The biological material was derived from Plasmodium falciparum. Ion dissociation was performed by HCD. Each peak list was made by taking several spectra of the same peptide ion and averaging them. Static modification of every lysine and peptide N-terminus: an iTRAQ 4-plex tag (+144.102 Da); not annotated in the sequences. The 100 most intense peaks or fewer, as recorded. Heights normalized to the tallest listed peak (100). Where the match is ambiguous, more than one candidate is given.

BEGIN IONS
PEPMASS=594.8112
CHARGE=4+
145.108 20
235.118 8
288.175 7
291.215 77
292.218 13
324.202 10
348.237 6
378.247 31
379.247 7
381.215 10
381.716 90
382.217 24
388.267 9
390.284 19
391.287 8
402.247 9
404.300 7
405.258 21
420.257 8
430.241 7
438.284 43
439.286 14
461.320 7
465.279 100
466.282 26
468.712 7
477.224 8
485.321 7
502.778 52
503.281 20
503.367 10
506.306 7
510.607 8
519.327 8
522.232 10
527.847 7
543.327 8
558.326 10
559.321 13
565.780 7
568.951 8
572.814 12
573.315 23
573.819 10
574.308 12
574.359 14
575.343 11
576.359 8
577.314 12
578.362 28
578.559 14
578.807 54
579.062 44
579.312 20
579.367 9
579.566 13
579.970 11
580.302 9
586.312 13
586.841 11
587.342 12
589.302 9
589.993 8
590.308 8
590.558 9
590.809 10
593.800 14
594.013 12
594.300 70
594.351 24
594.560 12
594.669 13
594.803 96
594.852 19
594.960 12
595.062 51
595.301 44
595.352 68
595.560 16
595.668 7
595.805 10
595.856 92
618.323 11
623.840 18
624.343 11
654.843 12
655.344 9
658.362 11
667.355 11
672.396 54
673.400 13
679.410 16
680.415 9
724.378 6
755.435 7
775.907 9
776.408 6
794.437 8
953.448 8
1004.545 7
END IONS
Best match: TKEDIEIESSHM(ox)PHFK (99%)
Mods: oxidation on M12
Formula: C96[13C]9H166N25[15N]3O32S
Explained intensity: 43%
Cleavages seen: 10 of 15
Annotation: 291.215 is y_1; 438.284 is y_2; 575.343 is y_3; 288.175 is y_3++; 672.396 is y_4; 565.780 is y_8++; 324.202 is b_3++; 381.716 is b_4++; 1004.545 is b_6; 502.778 is b_6++; 559.321 is b_7++; 623.840 is b_8++; 667.355 is b_9++; 568.951 is b_12+++; 755.435 is y_5-CH4SO; 578.807 is p-CH4SO++++; 590.558 is p-NH3++++; 594.803 is p++++; 145.108 is intact tag; 292.218 is y_1 isotope; 382.217 is b_4++ isotope; 439.286 is y_2 isotope; 503.281 is b_6++ isotope; 579.062 is p-CH4SO++++ isotope; 579.312 is p-CH4SO++++ 2nd isotope; 579.566 is p-CH4SO++++ 3rd isotope; 590.809 is p-NH3++++ isotope; 595.062 is p++++ isotope; 624.343 is b_8++ isotope; 673.400 is y_4 isotope